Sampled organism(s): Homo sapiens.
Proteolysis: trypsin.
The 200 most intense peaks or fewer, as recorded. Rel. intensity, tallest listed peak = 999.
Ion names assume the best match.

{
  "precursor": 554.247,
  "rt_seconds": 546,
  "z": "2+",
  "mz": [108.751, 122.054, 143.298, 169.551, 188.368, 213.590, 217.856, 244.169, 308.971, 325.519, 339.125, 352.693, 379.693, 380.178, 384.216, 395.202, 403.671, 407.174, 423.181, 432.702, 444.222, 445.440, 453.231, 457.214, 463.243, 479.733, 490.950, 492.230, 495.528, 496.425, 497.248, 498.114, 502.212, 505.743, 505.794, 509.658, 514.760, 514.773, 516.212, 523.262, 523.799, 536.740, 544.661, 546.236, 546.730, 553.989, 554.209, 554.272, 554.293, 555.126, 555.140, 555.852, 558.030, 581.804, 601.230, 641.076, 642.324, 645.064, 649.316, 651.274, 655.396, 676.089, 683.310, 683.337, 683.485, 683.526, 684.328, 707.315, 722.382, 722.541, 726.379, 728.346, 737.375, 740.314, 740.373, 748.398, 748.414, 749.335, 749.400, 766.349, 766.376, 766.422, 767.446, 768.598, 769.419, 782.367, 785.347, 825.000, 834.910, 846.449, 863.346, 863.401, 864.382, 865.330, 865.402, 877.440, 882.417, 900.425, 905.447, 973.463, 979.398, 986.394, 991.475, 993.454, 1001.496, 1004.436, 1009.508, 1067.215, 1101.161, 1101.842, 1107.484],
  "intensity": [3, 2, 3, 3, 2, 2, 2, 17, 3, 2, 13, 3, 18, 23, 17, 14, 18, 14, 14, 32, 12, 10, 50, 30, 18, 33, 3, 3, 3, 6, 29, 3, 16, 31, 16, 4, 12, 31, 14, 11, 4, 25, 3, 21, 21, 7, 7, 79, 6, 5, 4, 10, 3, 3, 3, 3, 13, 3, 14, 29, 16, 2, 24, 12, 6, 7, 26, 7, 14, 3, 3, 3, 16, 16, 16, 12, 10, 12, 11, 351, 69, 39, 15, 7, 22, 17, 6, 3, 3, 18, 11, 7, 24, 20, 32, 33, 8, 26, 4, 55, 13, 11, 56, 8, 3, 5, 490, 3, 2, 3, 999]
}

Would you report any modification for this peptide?
Yes. Modification list: phosphorylation on T7.

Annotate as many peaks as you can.
  244.169 y2
  651.274 y5
  432.702 y7++
  457.214 b4
  683.310 b6
  407.174 y3-H2O
  766.422 y7-H3PO4
  766.349 b7-H3PO4
  863.401 b8-H3PO4
  1107.484 parent

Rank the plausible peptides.
NEGRPET(+79.97)PK
P(correct): 0.99
Competing matches: none found